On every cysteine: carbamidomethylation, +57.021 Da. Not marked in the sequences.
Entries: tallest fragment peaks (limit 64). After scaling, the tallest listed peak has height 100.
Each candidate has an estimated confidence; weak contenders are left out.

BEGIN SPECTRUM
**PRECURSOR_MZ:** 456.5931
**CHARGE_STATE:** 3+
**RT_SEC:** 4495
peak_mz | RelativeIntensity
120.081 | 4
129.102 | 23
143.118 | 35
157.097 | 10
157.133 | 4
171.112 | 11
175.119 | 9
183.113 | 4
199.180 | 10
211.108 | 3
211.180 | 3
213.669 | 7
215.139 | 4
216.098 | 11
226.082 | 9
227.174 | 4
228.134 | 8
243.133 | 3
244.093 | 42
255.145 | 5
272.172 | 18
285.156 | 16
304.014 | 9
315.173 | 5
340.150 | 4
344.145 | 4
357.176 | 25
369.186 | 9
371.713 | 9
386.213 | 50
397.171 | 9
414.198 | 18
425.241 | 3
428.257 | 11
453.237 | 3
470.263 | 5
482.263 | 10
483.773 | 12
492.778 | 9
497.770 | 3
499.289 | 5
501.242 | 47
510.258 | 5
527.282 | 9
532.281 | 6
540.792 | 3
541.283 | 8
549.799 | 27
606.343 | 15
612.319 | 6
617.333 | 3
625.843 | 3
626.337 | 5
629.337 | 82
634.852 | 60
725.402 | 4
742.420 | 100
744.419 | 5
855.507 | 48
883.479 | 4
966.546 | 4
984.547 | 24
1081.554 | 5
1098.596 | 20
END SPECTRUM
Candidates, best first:
#1 VGLNELLKDNPR, firm
Modified residues: none
Elemental formula: C59H102N18O19
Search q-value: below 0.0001
From protein: O-acetylhomoserine (Thiol)-lyase (metY, A0AAI8ML10)
Residues: 228-239
Observed mass: 1366.757 Da
Assigned peaks: {"129.102": "a2", "143.118": "GL-28 internal", "157.097": "b2", "171.112": "GL internal", "175.119": "y1", "199.180": "LL-28 internal", "215.139": "EL-28 internal", "216.098": "NE-28 internal", "226.082": "NE-18 internal", "227.174": "LL internal", "228.134": "LN internal", "243.133": "EL internal", "244.093": "NE internal", "255.145": "y2-17", "272.172": "y2", "285.156": "GLN internal", "315.173": "y5^2+", "357.176": "LNE internal", "369.186": "y3-17", "371.713": "y6^2+", "386.213": "y3", "414.198": "GLNE internal", "428.257": "y7^2+", "470.263": "LNEL internal", "483.773": "y8-18^2+", "492.778": "y8^2+", "501.242": "y4", "540.792": "y9-18^2+", "541.283": "y9-17^2+", "549.799": "y9^2+", "606.343": "y10^2+", "625.843": "y11-18^2+", "626.337": "y11-17^2+", "629.337": "y5", "634.852": "y11^2+", "742.420": "y6", "855.507": "y7", "966.546": "y8-18", "984.547": "y8", "1081.554": "y9-17", "1098.596": "y9"}

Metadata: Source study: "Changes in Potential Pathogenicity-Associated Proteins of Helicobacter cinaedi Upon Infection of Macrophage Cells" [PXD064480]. The biological material was derived from Helicobacter cinaedi CCUG 18818 = ATCC BAA-847. Enzyme: trypsin. MS instrument: Q Exactive HF.